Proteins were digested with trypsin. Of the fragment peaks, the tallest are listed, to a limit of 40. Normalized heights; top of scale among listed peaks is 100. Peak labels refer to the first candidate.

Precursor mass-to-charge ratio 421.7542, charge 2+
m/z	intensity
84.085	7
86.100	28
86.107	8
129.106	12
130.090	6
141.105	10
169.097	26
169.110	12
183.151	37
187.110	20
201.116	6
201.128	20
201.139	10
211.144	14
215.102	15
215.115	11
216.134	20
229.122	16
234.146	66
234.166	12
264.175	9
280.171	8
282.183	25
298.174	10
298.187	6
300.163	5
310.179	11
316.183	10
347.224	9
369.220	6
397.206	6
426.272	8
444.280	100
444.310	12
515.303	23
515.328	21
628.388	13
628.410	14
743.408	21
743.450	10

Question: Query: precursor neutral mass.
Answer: Evaluating 2 × (m/z − 1.00728) gives 841.494 Da.

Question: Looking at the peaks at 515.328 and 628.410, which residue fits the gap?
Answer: The spacing of 113.082 matches leucine or isoleucine (L/I), whose residue mass is 113.084.

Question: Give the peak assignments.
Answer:
234.146: y2 +SK
347.224: y3 +I
444.280: y4 +P
515.328: y5 +A
628.410: y6 +I
215.102: b2 +VD
216.134: y2-18
426.272: y4-18
310.179: b3-18
187.110: a2
169.097: internal AP
183.151: internal PI-28
211.144: internal PI
282.183: internal IAP

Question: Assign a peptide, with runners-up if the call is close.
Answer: VDIAPISK
Conf.: high, 99%
Runners-up: none found

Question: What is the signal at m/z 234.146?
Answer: m/z 234.146 corresponds to y2, i.e. the last 2 residues (SK), charge 1+.

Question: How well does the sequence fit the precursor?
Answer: Theoretical m/z 421.7527; mass error +3.5 ppm.

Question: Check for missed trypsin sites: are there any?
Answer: Count: 0.

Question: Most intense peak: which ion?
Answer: m/z 444.280: y4, the last 4 residues (PISK), charge 1+.